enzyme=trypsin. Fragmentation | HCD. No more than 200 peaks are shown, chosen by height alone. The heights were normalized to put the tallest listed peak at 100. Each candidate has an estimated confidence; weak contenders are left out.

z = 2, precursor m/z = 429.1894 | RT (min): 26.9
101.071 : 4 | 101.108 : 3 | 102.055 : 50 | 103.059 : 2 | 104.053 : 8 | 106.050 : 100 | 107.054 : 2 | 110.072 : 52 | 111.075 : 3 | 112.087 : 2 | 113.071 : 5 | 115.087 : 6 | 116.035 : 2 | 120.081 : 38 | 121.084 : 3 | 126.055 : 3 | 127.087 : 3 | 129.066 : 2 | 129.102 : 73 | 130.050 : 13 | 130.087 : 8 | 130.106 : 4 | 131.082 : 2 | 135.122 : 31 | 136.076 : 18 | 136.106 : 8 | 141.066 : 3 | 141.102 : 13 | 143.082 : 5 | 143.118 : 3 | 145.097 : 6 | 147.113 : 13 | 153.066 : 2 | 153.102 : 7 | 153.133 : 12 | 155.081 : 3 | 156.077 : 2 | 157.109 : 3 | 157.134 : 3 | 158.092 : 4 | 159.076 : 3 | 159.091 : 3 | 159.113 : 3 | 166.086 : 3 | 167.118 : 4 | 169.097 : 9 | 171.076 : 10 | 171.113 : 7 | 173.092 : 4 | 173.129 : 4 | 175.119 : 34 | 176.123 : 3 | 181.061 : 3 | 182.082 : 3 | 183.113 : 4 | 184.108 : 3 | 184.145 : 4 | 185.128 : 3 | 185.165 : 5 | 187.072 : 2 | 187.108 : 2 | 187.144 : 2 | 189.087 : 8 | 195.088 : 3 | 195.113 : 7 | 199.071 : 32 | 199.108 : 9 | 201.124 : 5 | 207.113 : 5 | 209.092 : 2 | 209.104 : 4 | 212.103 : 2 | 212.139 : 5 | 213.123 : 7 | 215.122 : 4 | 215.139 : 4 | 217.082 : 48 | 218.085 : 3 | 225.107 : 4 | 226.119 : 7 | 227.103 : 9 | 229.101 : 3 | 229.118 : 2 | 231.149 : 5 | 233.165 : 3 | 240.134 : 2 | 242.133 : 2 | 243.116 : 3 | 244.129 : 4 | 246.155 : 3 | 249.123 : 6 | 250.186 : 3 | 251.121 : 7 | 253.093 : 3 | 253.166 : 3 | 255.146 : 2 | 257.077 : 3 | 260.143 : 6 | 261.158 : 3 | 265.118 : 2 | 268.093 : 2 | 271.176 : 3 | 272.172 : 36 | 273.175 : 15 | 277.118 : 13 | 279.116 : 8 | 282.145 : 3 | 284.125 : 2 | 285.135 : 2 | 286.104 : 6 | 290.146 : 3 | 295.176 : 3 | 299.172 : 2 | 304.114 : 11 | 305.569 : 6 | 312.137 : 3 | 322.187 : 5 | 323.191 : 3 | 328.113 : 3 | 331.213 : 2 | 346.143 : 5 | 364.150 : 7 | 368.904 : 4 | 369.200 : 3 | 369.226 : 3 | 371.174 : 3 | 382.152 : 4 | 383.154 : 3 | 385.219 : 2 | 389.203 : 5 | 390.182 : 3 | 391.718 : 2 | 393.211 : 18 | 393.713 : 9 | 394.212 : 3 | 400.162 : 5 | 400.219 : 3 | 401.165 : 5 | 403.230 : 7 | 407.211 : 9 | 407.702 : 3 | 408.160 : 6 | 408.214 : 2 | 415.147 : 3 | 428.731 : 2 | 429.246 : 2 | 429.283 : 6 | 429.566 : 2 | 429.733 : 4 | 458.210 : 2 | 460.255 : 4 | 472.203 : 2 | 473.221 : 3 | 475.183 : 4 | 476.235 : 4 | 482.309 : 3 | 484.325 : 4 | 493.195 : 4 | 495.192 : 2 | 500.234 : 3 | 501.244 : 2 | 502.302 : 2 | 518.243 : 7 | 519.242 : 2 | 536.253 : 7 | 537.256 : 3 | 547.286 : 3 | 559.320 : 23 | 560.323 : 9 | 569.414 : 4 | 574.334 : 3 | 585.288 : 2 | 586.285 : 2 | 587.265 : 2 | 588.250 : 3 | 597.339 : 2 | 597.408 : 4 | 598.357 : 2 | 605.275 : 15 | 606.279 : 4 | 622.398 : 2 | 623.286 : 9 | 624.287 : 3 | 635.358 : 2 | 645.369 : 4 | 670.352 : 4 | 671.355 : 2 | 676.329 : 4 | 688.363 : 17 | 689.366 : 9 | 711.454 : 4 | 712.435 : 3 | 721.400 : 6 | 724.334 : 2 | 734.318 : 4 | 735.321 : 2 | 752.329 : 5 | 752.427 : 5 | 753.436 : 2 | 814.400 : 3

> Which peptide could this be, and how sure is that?
KMFESES (very likely, 95%)

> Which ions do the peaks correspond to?
| m/z | ion |
|---|---|
| 101.108 | a1 |
| 102.055 | Imm-E |
| 103.059 | Imm-E iso1 |
| 104.053 | Imm-M |
| 106.050 | y1 |
| 107.054 | y1 iso1 |
| 120.081 | Imm-F |
| 121.084 | Imm-F iso1 |
| 217.082 | y2-H2O |
| 218.085 | y2-H2O iso1 |
| 242.133 | b2-H2O |
| 243.116 | b2-NH3 |
| 260.143 | b2 |
| 304.114 | y3-H2O |
| 346.143 | internal-FES-H2O |
| 364.150 | internal-FES |
| 389.203 | b3-H2O |
| 390.182 | b3-NH3 |
| 407.211 | b3 |
| 408.160 | internal-MFE |
| 408.214 | b3 iso1 |
| 493.195 | internal-FESE |
| 495.192 | internal-MFES |
| 518.243 | b4-H2O |
| 519.242 | b4-H2O iso1 |
| 536.253 | b4 |
| 537.256 | b4 iso1 |
| 605.275 | b5-H2O |
| 606.279 | b5-H2O iso1 |
| 623.286 | b5 |
| 624.287 | b5 iso1 |
| 724.334 | a6 |
| 734.318 | b6-H2O |
| 735.321 | b6-H2O iso1 |
| 752.329 | b6 |